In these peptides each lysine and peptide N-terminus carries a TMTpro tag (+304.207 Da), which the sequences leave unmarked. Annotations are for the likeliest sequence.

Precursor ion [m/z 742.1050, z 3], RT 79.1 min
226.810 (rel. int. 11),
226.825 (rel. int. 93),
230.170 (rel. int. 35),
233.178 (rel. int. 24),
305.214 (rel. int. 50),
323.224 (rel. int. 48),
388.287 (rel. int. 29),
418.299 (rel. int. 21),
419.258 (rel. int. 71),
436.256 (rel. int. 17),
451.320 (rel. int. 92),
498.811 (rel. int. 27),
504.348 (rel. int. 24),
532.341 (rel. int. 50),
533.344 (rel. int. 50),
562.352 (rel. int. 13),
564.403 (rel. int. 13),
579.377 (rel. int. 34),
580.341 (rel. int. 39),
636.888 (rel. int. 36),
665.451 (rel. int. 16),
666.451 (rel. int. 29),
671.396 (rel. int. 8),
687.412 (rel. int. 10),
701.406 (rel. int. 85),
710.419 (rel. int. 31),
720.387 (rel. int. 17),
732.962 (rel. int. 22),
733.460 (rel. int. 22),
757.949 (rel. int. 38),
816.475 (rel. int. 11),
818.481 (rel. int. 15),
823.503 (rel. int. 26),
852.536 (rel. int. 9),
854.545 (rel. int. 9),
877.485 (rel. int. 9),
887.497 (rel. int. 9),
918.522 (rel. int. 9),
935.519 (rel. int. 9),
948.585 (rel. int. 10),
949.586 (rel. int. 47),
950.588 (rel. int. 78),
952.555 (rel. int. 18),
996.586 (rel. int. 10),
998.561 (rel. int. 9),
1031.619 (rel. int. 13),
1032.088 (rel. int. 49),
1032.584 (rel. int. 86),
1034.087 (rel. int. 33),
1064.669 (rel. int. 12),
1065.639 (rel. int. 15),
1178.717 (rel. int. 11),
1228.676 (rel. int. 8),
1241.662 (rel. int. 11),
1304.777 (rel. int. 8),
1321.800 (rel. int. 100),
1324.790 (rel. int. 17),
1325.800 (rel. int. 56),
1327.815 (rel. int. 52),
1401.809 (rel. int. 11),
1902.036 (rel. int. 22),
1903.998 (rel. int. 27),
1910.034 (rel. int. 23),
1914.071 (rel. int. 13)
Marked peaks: y1 (451.32); y2 (579.38); y3 (710.42); y4 (823.50); y5 (952.56); y6 (1065.64); b1 (436.26); b3²⁺ (498.81); b4²⁺ (580.34); b5²⁺ (636.89); b6 (1401.81); b6²⁺ (701.41); b7²⁺ (757.95); b9²⁺ (887.50); y2-NH3 (562.35); y5-NH3 (935.52); whole tag (305.21)
Peptide: MKQYLELMQK (very strong, 99%)
Modified residues: only the fixed ones; Precursor error: -0.4 ppm; Explained intensity: 29%; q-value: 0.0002; Neutral mass: 2223.293 Da; Order not fixed by the main ion series: K2-Q3

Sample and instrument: Enzyme: trypsin. Mass spectrometer: Orbitrap Fusion Lumos.